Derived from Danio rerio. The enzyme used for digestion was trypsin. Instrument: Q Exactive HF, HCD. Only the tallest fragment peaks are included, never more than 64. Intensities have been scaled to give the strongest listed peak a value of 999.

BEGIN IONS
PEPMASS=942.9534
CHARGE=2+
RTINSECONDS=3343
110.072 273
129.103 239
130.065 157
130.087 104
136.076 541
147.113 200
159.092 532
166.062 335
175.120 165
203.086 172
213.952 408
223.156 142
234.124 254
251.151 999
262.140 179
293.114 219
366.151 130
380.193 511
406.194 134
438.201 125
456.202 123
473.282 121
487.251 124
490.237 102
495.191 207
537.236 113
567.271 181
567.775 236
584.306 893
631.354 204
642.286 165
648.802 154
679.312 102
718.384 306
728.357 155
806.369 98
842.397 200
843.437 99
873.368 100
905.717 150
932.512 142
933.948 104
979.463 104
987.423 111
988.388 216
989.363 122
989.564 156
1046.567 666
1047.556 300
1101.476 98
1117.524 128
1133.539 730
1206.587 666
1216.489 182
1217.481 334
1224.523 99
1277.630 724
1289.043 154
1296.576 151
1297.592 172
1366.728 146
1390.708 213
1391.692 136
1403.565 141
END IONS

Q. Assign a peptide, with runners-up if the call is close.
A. {"AMYELAC(cam)GGTLSGTGQIR": 0.99}

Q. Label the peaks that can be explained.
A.
175.12  y1
473.28  y4
631.35  y6
718.38  y7
932.51  y9
1046.57  y11
1206.59  y12
1277.63  y13
1390.71  y14
203.09  b2
366.15  b3
495.19  b4
679.31  b6
933.95  parent-H2O²⁺
537.24  int(MYEL)
136.08  Y immonium

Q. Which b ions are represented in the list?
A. b2, b3, b4 and b6.

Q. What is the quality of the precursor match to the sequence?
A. Calc. m/z 942.9508, error +2.8 ppm.

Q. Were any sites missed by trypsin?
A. No site was missed.

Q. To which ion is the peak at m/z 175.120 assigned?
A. Assignment for m/z 175.120: y1, i.e. the last residue (R), charge 1+.